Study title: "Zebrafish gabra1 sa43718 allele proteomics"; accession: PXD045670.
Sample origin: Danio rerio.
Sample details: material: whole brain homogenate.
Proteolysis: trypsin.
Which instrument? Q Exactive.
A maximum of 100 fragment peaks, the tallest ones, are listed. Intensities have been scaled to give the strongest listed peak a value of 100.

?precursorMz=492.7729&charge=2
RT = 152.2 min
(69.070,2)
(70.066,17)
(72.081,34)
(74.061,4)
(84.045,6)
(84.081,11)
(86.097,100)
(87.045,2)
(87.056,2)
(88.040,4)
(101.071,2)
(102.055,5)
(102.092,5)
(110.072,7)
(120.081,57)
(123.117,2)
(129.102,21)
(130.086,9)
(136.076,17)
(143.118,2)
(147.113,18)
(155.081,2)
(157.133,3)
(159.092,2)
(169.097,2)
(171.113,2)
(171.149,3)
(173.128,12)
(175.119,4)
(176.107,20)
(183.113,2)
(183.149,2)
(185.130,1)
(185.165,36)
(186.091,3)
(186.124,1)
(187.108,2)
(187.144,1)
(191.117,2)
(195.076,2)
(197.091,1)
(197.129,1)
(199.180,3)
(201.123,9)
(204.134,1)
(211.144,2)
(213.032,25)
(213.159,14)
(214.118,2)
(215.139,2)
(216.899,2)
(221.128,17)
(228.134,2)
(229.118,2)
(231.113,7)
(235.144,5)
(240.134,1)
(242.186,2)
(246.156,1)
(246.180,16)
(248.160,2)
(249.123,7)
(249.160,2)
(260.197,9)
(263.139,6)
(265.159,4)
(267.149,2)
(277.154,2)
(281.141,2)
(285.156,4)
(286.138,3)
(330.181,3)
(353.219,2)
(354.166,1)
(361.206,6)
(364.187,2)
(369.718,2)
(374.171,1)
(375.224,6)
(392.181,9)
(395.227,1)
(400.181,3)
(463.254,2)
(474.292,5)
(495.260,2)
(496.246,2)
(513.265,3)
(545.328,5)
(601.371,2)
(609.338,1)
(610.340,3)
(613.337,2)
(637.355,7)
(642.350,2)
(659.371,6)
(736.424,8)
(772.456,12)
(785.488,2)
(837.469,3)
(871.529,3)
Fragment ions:
| m/z | ion |
|---|---|
| 147.113 | y(1) +K |
| 246.180 | y(2) +V |
| 361.206 | y(3) +D |
| 474.292 | y(4) +L |
| 637.355 | y(5) +Y |
| 736.424 | y(6) +V |
| 837.469 | y(7) +T |
| 249.123 | b(2) +FT |
| 129.102 | y(1)-H2O |
| 130.086 | y(1)-NH3 |
| 231.113 | b(2)-H2O |
| 330.181 | b(3)-H2O |
| 221.128 | a(2) |
| 173.128 | int. TV-CO |
| 183.113 | int. TV-H2O |
| 201.123 | int. TV |
| 229.118 | int. LD |
| 235.144 | int. VY-CO |
| 249.160 | int. YL-CO |
| 263.139 | int. VY |
| 277.154 | int. YL |
| 364.187 | int. TVY |
| 392.181 | int. YLD |
| 72.081 | V immonium |
| 74.061 | T immonium |
| 84.081 | K-NH3 immonium |
| 86.097 | L/I immonium |
| 88.040 | D immonium |
| 120.081 | F immonium |
| 136.076 | Y immonium |
Possible peptides:
- FTVYLDVK 99%
Modified residues: none
Share of listed intensity explained: 59%
Backbone bonds with an ion: 7 of 7
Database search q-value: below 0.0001
From protein: Alpha-crystallin A chain isoform X1 (cryaa, A0AC58J9L9)
Residues: 72-79
Species: Danio rerio
Measured neutral mass: 983.531 Da
Likely also present: IVLNGIDLK [z=2] - b(2) 213.159, y(2) 260.197, y(3) 375.224, y(5) 545.328, y(6) 659.371, y(7) 772.456, y(8) 871.529